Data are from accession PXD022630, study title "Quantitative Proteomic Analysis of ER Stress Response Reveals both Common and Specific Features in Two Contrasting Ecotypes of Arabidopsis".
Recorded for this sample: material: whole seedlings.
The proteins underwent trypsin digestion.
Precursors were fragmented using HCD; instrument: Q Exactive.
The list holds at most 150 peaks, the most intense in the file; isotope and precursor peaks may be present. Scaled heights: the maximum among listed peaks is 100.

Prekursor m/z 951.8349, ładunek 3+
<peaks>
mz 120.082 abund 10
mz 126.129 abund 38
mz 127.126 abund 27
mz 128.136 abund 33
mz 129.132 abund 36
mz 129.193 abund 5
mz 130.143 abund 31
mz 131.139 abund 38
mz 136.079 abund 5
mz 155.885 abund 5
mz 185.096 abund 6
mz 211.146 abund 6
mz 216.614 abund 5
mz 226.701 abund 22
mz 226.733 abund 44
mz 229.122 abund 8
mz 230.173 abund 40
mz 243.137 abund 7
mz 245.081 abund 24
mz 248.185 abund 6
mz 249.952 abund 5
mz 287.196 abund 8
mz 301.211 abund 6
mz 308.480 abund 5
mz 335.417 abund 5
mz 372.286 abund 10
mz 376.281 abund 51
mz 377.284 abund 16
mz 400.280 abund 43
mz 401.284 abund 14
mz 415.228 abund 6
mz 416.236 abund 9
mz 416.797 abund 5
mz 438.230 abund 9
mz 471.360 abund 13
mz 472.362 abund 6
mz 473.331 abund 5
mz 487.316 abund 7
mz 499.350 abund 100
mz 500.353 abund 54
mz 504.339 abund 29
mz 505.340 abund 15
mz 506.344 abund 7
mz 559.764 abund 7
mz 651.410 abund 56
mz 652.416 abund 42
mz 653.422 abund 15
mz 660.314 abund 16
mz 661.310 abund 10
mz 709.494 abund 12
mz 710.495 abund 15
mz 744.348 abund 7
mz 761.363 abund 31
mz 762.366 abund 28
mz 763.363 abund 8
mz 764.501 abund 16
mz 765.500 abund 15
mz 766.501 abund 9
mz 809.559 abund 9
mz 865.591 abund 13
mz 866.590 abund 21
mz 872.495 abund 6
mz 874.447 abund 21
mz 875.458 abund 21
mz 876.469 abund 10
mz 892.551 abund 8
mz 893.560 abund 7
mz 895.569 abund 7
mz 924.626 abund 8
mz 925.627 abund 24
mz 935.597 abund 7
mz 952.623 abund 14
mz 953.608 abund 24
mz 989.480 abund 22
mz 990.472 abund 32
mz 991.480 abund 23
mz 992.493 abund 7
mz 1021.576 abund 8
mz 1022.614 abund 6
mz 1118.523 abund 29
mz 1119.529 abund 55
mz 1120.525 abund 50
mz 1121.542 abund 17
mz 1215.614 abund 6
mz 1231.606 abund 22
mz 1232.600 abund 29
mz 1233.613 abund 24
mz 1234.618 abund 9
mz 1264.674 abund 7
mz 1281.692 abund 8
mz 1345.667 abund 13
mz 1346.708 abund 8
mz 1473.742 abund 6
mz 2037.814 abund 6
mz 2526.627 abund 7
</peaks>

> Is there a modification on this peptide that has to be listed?
Yes, the peptide has a TMT 6/10/11-plex tag on the N-terminus and a TMT 6/10/11-plex tag on K21.

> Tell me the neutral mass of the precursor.
2852.483 Da; that is (m/z − 1.00728) times 3.

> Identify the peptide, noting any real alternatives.
[TMT6plex]-ADEDTIDELIETGNSEQIFQK[TMT6plex] (confidence 99%)

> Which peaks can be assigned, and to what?
376.281 (y1); 504.339 (y2); 651.410 (y3); 764.501 (y4); 892.551 (y5); 301.211 (b1); 416.236 (b2); 660.314 (b4); 761.363 (b5); 874.447 (b6); 989.480 (b7); 1118.523 (b8); 1231.606 (b9); 1473.742 (b11); 487.316 (y2-17); 120.082 (immonium F); 230.173 (intact tag); 126.129 (reporter ion); 127.126 (reporter ion); 128.136 (reporter ion); 129.132 (reporter ion); 130.143 (reporter ion); 131.139 (reporter ion); 377.284 (y1 M+1); 505.340 (y2 M+1); 506.344 (y2 M+2); 652.416 (y3 M+1); 653.422 (y3 M+2); 661.310 (b4 M+1); 762.366 (b5 M+1); 763.363 (b5 M+2); 765.500 (y4 M+1); 766.501 (y4 M+2); 875.458 (b6 M+1); 876.469 (b6 M+2); 893.560 (y5 M+1); 1232.600 (b9 M+1); 1233.613 (b9 M+2); 1234.618 (b9 M+3)